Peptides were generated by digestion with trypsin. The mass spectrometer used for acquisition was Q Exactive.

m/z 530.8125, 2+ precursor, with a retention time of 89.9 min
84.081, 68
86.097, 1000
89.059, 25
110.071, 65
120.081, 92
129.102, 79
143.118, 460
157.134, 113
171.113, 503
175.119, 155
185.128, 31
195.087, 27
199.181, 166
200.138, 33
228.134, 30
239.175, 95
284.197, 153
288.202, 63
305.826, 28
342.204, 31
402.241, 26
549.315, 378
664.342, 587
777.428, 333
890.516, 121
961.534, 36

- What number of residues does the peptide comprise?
  9 residues long.

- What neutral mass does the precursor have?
  Take the m/z, subtract 1.00728, multiply what remains by 2, and you get 1059.610 Da.

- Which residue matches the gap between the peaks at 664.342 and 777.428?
  Observed 113.086, residue mass 113.084, matched to leucine or isoleucine (L/I).

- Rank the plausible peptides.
  1. VALLDFNLR | 99%

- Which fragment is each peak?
  y1 175.119, y2 288.202, y3 402.241, y4 549.315, y5 664.342, y6 777.428, y7 890.516, b2 171.113, b3 284.197, a2 143.118, internal AL-CO 157.134, internal AL 185.128, internal NL-CO 200.138, internal NL 228.134, internal LLD 342.204, L/I immonium 86.097, F immonium 120.081